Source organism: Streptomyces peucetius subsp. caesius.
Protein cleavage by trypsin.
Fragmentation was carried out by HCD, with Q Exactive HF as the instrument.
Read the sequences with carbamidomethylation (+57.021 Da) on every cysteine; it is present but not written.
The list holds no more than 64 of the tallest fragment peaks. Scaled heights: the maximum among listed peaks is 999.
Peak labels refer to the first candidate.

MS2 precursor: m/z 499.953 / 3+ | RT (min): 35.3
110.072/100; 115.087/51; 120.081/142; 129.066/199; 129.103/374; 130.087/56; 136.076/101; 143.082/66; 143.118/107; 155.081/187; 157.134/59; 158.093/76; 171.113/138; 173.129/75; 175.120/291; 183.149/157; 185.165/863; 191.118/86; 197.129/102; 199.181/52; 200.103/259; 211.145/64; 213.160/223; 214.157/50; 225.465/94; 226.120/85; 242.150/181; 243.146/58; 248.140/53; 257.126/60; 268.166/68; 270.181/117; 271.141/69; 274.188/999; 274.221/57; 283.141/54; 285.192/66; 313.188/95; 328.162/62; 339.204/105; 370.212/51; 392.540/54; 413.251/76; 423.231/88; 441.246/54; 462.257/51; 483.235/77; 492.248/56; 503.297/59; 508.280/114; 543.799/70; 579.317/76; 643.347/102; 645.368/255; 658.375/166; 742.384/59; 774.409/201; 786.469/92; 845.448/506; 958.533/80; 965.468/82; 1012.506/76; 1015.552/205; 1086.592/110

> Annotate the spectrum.
175.12 (y1+ +R), 274.19 (y2+ +V), 645.37 (y6+), 774.41 (y7+ +E), 845.45 (y8+ +A), 423.23 (y8++), 958.53 (y9+ +L), 1015.55 (y10+ +G), 508.28 (y10++), 1086.59 (y11+ +A), 543.80 (y11++), 579.32 (y12++ +A), 643.35 (y14++ +GA), 213.16 (b2+ +VL), 270.18 (b3+ +G), 158.09 (y1-NH3+), 185.17 (a2+), 115.09 (internal-AA-CO), 129.07 (internal-GA), 143.08 (internal-AA), 143.12 (internal-LG-CO), 171.11 (internal-LG), 200.10 (internal-GAA), 242.15 (internal-LGA), 271.14 (internal-GAAA), 313.19 (internal-LGAA)

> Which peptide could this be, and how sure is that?
VLGAAAGLAEGAKDVR (near certain)

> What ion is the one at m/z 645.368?
The signal at m/z 645.368 is annotated y6+: the last 6 residues (GAKDVR), charge 1+.

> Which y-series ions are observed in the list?
y1, y2, y6, y7, y8, y9, y10, y11, y12 and y14.

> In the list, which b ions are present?
b2 and b3.

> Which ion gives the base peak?
Ion y2+ is the peak at m/z 274.188: the last 2 residues (VR), charge 1+.